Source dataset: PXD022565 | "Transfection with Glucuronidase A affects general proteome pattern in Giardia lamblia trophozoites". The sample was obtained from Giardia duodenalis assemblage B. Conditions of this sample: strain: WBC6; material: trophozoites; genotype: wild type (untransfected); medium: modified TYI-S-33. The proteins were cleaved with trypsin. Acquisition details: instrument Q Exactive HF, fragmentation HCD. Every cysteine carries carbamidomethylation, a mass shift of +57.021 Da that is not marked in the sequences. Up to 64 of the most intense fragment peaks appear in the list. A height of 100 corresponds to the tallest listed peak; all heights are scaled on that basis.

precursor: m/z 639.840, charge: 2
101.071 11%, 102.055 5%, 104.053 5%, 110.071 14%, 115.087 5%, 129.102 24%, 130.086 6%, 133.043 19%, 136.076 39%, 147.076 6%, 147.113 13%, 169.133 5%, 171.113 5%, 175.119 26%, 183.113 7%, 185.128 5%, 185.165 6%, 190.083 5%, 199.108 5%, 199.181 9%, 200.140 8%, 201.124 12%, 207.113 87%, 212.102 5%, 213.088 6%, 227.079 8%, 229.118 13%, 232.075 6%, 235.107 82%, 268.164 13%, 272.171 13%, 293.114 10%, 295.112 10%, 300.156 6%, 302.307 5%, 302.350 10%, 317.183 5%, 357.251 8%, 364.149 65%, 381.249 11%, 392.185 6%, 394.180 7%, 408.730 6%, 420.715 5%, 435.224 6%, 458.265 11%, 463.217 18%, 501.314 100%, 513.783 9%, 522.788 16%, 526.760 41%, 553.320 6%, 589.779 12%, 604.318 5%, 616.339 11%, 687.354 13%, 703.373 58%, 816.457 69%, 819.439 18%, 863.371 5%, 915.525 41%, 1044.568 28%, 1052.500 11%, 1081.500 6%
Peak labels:
175.119	y1
501.314	y4
616.339	y5
703.373	y6
816.457	y7
408.730	y7^2+
915.525	y8
458.265	y8^2+
1044.568	y9
522.788	y9^2+
604.318	y10^2+
235.107	b2
364.149	b3
463.217	b4
513.783	y9-18^2+
207.113	a2
435.224	a4
171.113	internal PT-28
183.113	internal LS-18
199.108	internal PT
201.124	internal LS
213.088	internal DP
229.118	internal EV
293.114	internal YE
102.055	immonium E
136.076	immonium Y
Rank 1: AYEVLSDPTKR 99%
Modified residues: none; Monoisotopic mass: 1277.6616 Da; Neutral mass: 1277.665 Da; Residues whose order the peaks leave open: P8-K10